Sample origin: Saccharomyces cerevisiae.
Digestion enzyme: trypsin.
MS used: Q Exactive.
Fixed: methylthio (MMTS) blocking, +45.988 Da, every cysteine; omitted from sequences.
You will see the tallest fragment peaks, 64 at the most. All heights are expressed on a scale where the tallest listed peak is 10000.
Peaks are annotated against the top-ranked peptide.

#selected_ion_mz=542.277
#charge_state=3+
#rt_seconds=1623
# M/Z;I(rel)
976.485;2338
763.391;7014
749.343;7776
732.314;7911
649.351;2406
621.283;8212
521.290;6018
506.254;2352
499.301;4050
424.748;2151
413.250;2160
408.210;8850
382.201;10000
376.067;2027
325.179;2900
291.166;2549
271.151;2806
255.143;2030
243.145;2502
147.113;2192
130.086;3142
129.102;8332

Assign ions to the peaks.
147.113	y_1 +K
291.166	y_3 +SG
506.254	y_5 +SQ
621.283	y_6 +D
749.343	y_7 +Q
271.151	b_2 +NR
408.210	b_3 +H
521.290	b_4 +L
649.351	b_5 +Q
325.179	b_5(2+)
763.391	b_6 +N
382.201	b_6(2+)
129.102	y_1-H2O
130.086	y_1-NH3
732.314	y_7-NH3

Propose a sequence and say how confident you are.
NRHLQNIQDSQSGK
Estimated probability: 99%
Other contenders: none close